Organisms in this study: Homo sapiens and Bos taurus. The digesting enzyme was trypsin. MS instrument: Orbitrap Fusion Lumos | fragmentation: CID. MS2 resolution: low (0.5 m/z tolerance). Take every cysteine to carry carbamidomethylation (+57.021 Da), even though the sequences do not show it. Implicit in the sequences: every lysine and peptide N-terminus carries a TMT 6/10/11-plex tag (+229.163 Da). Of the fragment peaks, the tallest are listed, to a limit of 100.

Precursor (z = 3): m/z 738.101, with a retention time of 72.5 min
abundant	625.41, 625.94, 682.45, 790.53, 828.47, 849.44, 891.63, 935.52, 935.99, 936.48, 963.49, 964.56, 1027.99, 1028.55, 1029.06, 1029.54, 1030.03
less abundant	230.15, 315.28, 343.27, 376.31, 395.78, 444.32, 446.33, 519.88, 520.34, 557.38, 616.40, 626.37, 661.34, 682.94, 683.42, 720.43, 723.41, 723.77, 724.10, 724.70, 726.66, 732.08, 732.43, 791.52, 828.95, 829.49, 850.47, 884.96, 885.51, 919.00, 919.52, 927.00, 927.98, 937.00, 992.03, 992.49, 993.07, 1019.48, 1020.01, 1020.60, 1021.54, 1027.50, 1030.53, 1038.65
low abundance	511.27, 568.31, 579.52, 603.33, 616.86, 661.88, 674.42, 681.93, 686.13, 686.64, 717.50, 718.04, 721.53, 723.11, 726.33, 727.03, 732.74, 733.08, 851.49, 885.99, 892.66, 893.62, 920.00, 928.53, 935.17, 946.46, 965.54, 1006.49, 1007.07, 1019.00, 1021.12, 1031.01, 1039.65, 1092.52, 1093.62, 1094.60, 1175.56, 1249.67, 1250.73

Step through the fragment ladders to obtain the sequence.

Precursor at m/z 738.101 and 3+, hence neutral mass 2211.281 Da.

The y ions, taken from the C-terminus, build up from water plus a proton (19.018):
y1 376.31: +357.29 = K(+229.16)
y3 790.53: +414.22 = possibly G + K(+229.16) (order not shown)
y4 891.63: +101.10 = T
y5 1038.65: +147.02 = F
y7 1249.67: +211.02 = possibly N + P (order not shown)
Delta mass, final y ion to intact peptide (MH+): 962.62 = a stretch of undetermined residues

In the b series, reading runs from the N-terminus and begins at a proton (1.007):
b1 343.27: +342.26 = L/I with the terminal +229.16
b2 444.32: +101.05 = T
b3 557.38: +113.06 = L/I
b4 720.43: +163.05 = Y
b5 849.44: +129.01 = E
b6 963.49: +114.05 = N

Result: LTLYEN[211.02]FT[414.22]K, incomplete where a mass is shown. Any L could be I.

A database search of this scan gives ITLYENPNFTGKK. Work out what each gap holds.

Gap 211.02 -> PN (211.096)
Gap 414.22 -> GK(tmt) (414.279)
Calculated mass 2211.287 Da; observed 2211.281 Da.

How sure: 99%
Fragment ions:
  935.52 y12^2+
  625.41 y7^2+
  963.49 b6
  682.45 y8^2+
  849.44 b5
  964.56 b6 isotope
  828.47 y10^2+
  790.53 y3
  891.63 y4
  557.38 b3
  720.43 b4
  1020.60 y5-H2O
  519.88 y5^2+
  884.96 y11^2+
  376.31 y1
  732.43 p-H2O^3+
  850.47 b5 isotope
  343.27 b1
  791.52 y3 isotope
  1038.65 y5
  919.00 b12^2+
  395.78 y3^2+
  661.34 b9^2+
  444.32 b2
  315.28 a1
  446.33 y4^2+
  1249.67 y7
  892.66 y4 isotope
  1250.73 y7 isotope
  721.53 b4 isotope
  946.46 b6-NH3
  1039.65 y5 isotope